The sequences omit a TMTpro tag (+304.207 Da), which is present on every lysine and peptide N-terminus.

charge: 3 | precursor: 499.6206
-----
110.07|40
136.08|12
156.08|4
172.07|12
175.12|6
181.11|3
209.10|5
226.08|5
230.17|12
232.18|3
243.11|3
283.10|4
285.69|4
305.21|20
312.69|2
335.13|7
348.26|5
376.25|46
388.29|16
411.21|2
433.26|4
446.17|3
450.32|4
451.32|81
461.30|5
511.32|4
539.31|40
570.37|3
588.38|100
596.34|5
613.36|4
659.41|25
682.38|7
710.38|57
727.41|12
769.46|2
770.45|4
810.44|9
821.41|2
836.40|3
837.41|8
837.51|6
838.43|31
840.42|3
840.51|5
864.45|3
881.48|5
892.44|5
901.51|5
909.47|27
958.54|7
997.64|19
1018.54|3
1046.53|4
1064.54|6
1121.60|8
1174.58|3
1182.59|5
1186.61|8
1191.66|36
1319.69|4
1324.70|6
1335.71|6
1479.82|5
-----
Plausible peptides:
* AYGNQAHK: 99%
Error: +0.5 ppm | Explained intensity: 73% | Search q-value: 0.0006 | Organism: Mus musculus | Termini: one end was not made by the enzyme | Order not shown by the fragments: none
Interpreted peaks: 588.38 (y2), 451.32 (y1), 710.38 (b4), 376.25 (b1), 539.31 (b2), 110.07 (Imm-H), 838.43 (b5), 909.47 (b6), 659.41 (y3), 305.21 (whole tag), 172.07 (int. GN), 136.08 (Imm-Y), 810.44 (a5), 1121.60 (y7), 682.38 (a4), 958.54 (y6), 335.13 (int. YGN), 596.34 (b3), 881.48 (a6), 348.26 (a1), 209.10 (int. AH), 892.44 (b6-17), 901.51 (y5), 1046.53 (b7), 511.32 (a2), 770.45 (y4-17), 570.37 (y2-18), 181.11 (int. AH-28), 243.11 (int. NQ), 1018.54 (a7), 769.46 (y4-18), 821.41 (b5-17)

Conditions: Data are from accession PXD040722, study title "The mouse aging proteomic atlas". Species: Mus musculus. Conditions of this sample: strain: C57BL/6J; genotype: wild type; mixed in run: ages 6, 15, 24 and 30 months. The protease used was trypsin. The peptides were measured on Orbitrap Fusion Lumos.